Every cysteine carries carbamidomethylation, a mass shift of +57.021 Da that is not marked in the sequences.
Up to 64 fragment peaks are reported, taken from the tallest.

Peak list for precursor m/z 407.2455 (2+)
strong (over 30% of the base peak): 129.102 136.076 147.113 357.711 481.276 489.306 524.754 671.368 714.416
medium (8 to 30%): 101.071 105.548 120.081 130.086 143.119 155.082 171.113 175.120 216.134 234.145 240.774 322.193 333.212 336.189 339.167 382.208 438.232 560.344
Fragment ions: 147.113 (y1 +K), 234.145 (y2 +S), 333.212 (y3 +V), 489.306 (y5 +GV), 560.344 (y6 +A), 322.193 (y7++ +T[Dehydrated]), 714.416 (y8 +A), 357.711 (y8++), 171.113 (b2 +VA), 382.208 (b5 +T[Dehydrated]AG), 481.276 (b6 +V), 129.102 (y1-H2O), 130.086 (y1-NH3), 216.134 (y2-H2O), 143.119 (a2), 155.082 (internal AT[Dehydrated])
Match: VAT[Dehydrated]AGVVSK
Confidence in the match: 90%
Mods: dehydration on T3
Chemical formula: C36H64N10O11
Calculated monoisotopic mass: 812.4756 Da
Intensity explained: 65%
Protein: Probable 2-methylcitrate dehydratase (PDH1, Q12428)
Order not shown by the fragments: none

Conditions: Taxon: Saccharomyces cerevisiae. Recorded for this sample: material: mitochondria. Digestion: trypsin. Data were collected on Orbitrap Exploris 480.